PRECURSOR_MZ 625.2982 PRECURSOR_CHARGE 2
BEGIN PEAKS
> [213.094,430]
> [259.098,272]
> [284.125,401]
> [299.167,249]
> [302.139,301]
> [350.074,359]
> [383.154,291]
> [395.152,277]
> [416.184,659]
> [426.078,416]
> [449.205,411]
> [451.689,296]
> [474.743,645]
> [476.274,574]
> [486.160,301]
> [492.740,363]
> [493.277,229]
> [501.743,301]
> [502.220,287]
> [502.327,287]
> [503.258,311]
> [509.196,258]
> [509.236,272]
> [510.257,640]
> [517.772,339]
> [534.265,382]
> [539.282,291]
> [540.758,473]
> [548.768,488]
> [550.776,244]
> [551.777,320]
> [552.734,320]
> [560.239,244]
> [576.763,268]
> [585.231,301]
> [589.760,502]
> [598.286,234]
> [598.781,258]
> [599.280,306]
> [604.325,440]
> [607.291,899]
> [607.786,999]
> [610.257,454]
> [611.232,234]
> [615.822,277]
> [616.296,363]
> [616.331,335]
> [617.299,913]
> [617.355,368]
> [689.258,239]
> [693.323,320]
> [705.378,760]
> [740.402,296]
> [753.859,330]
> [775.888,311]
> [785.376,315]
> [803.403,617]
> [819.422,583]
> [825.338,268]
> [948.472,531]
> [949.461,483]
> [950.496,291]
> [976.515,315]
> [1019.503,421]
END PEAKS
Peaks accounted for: 476.274 y4, 604.325 y5 +Q, 705.378 y6 +T, 819.422 y7 +N, 948.472 y8 +E, 474.743 y8^2, 1019.503 y9 +A, 510.257 y9^2, 302.139 b3 +ETA, 501.743 y9-NH3^2, 551.777 y10-H2O^2, 284.125 b3-H2O, 616.296 precursor-H2O^2
Likeliest peptide: ETAENTQSEIK
P(correct): 99%
Also possible: none
PTMs: none | Backbone bonds with an ion: 6 of 10 | Precursor neutral mass: 1248.582 Da | Residues the ladder does not order: E1-T2, S8-K11

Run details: The material is from Phocaeicola dorei CL02T00C15. Recorded for this sample: strain: CL02T00C15; medium: SAB+ broth. Protein digestion was performed with trypsin. The peptides were measured on timsTOF Pro.